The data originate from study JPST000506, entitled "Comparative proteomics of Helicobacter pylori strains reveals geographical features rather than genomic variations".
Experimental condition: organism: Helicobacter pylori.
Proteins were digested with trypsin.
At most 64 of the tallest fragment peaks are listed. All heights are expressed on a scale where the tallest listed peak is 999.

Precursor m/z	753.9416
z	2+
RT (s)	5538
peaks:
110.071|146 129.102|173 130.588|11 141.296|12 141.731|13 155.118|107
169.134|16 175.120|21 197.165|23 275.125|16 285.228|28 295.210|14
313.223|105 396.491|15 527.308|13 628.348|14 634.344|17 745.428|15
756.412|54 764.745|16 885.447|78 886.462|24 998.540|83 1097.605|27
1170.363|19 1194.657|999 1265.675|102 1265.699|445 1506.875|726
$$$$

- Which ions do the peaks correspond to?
  Imm-H = 110.071 | y1 = 175.120 | a3 = 285.228 | b3-H2O = 295.210 | b3 = 313.223 | y4 = 527.308 | y5 = 628.348 | prec-NH3²⁺ = 745.428 | y6 = 756.412 | y7 = 885.447 | y8 = 998.540 | y9 = 1097.605 | y10 = 1194.657 | y11 = 1265.699 | prec = 1506.875

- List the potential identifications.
  KIAPVIEQTSHKR [0.99]

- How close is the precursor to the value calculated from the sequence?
  m/z calculated: 753.9412. Resulting error: +0.6 ppm.

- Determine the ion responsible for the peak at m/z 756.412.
  The ion at m/z 756.412 is y6, corresponding to the last 6 residues (QTSHKR), charge 1+.

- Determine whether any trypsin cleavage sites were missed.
  2, namely after K1 and K12.